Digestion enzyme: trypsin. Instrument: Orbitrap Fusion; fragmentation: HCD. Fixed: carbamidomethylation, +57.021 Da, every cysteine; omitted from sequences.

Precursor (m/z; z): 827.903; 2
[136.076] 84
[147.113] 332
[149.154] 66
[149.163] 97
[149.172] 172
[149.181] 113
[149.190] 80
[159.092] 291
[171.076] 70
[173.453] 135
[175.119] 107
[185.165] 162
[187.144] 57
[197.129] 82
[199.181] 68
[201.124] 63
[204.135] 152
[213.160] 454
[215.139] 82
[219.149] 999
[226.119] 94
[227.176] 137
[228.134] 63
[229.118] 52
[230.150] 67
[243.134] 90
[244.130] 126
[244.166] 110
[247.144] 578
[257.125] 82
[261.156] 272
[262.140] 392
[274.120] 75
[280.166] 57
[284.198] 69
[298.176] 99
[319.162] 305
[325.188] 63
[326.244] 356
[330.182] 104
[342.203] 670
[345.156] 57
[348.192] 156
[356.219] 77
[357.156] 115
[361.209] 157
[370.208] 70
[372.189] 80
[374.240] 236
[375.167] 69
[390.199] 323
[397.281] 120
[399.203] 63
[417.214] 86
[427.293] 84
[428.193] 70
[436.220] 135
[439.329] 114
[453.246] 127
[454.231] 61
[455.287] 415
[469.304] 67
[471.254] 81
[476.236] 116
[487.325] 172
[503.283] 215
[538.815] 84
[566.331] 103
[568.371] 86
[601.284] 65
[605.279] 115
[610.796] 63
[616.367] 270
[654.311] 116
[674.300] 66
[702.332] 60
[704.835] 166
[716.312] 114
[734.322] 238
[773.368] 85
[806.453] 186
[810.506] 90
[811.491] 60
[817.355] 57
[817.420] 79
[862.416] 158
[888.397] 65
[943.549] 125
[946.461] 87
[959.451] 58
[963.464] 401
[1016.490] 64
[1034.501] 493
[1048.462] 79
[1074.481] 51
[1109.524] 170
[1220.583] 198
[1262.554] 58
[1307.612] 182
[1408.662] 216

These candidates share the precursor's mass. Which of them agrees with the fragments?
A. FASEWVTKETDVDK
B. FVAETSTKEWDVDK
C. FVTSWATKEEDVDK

Option C. Matching b and y ions: 4 for A, 7 for B and 17 for C.

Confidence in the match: near certain
Fragment matches:
y1 147.11
W immonium 159.09
a2 219.15
y2-18 244.13
b2 247.14
y2 262.14
b3-18 330.18
internal SWA 345.16
b3 348.19
internal TSW-18 357.16
y3 361.21
internal TSW 375.17
b4-18 417.21
y4 476.24
y5 605.28
y10^2 610.80
y11^2 654.31
y12^2 704.84
y6-18 716.31
y6 734.32
y7 862.42
y8 963.46
y9-18 1016.49
y9 1034.50
y10 1220.58
y11 1307.61
y12 1408.66